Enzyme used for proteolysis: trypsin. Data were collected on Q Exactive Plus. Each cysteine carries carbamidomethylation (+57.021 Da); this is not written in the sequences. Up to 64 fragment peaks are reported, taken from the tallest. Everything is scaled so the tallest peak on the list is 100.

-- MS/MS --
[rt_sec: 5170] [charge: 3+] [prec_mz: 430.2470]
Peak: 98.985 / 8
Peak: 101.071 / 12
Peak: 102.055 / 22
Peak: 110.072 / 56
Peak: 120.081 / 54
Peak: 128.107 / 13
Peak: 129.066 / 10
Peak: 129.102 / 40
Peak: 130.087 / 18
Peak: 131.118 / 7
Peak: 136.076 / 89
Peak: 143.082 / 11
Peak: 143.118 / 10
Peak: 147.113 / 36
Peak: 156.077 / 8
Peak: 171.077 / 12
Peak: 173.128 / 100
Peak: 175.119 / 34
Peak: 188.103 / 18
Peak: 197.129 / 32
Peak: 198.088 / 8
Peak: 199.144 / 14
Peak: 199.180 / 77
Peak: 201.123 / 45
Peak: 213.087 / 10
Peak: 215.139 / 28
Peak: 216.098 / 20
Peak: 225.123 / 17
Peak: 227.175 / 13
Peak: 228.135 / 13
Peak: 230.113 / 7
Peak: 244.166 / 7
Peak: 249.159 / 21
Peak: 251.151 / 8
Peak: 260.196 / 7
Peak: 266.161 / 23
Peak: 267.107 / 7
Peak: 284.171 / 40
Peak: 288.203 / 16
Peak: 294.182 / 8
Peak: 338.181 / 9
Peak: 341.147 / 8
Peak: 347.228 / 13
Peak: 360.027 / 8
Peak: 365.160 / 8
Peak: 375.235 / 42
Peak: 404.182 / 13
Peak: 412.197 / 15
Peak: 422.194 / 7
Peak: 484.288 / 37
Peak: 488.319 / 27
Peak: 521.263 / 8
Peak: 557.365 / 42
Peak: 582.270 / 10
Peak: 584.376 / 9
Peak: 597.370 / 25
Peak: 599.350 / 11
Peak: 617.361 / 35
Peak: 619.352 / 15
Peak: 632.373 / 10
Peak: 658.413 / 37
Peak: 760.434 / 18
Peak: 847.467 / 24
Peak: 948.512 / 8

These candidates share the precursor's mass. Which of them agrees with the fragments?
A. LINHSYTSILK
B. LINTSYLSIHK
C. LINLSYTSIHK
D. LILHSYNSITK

Candidate B. b and y ions matched: 4 for A, 8 for B, 5 for C and 2 for D.

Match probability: 99%
Peak labels: 110.072 is imm H; 129.102 is y_1-H2O; 130.087 is y_1-NH3; 136.076 is imm Y; 147.113 is y_1; 199.180 is a_2; 227.175 is b_2; 266.161 is y_2-H2O; 284.171 is y_2; 338.181 is int SIH; 484.288 is y_4; 597.370 is y_5; 760.434 is y_6; 847.467 is y_7; 948.512 is y_8